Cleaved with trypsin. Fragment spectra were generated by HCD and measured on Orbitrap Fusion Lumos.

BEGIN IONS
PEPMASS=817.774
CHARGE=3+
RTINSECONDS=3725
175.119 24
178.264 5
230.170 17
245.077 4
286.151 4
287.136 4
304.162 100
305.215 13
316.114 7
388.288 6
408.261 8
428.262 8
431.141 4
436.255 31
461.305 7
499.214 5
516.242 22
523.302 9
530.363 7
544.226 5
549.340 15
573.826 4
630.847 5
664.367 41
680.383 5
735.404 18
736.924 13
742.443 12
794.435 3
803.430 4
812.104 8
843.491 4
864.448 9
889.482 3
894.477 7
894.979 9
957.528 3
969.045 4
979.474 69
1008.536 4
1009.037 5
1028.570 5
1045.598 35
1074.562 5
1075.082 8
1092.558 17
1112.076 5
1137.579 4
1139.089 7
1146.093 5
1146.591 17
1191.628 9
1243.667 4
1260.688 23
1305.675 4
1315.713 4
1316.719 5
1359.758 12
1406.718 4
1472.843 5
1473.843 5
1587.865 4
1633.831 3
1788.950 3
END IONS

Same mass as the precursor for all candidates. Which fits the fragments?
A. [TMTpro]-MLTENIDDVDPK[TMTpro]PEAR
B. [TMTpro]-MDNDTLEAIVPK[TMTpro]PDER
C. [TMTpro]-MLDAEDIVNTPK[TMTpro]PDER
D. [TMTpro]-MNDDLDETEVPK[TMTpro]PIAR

Answer: C

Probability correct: 99%
Marked peaks:
ion	m/z
y1	175.119
int(ED)	245.077
y2-H2O	286.151
y2-NH3	287.136
y2	304.162
tag ion	305.215
int(DAE)	316.114
a1	408.261
int(DAED)	431.141
b1	436.255
y4-NH3	499.214
y4	516.242
y6++	523.302
int(PK[TMTpro])	530.363
b2	549.340
y7++	573.826
y8++	630.847
b3	664.367
y9++	680.383
b4	735.404
y10++	736.924
int(PK[TMTpro]PD)	742.443
y11++	794.435
prec-NH3+++	812.104
b5	864.448
y13++	894.477
y13++ M+1	894.979
b6	979.474
y15++	1008.536
y15++ M+1	1009.037
y6-NH3	1028.570
y6	1045.598
b7	1092.558
b8	1191.628
y8-NH3	1243.667
y8	1260.688
b9	1305.675
y9	1359.758
b10	1406.718
y10	1472.843
y10 M+1	1473.843
y11	1587.865